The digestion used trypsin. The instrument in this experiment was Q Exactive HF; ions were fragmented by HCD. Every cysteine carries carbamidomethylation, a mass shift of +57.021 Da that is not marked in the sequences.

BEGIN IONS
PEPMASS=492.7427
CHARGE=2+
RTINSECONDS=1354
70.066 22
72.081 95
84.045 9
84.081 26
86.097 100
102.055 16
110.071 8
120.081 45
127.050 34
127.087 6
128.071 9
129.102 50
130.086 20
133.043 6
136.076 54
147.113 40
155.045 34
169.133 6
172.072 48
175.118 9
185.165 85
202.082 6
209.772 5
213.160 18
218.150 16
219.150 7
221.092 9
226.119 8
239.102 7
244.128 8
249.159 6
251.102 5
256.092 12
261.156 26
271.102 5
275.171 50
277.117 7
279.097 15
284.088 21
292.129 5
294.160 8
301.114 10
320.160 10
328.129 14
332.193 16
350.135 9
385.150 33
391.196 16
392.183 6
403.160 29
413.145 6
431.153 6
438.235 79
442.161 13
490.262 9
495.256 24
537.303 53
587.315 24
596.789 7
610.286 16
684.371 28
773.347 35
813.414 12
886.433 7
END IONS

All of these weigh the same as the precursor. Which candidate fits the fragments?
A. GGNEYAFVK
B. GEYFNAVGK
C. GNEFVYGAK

C, which is GNEFVYGAK. b and y ions matched to peaks: 1 for A, 2 for B and 9 for C.

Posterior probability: 0.99
Peak assignments: [(72.081, "imm V"), (84.045, "imm E-H2O"), (84.081, "imm K-NH3"), (102.055, "imm E"), (120.081, "imm F"), (129.102, "y1-H2O"), (130.086, "y1-NH3"), (136.076, "imm Y"), (147.113, "y1"), (155.045, "b2-NH3"), (172.072, "b2"), (218.150, "y2"), (221.092, "int. YG"), (275.171, "y3"), (277.117, "int. EF"), (284.088, "b3-NH3"), (292.129, "int. YGA"), (301.114, "b3"), (320.160, "int. VYG"), (391.196, "int. VYGA"), (431.153, "b4-NH3"), (438.235, "y4"), (537.303, "y5"), (684.371, "y6"), (813.414, "y7")]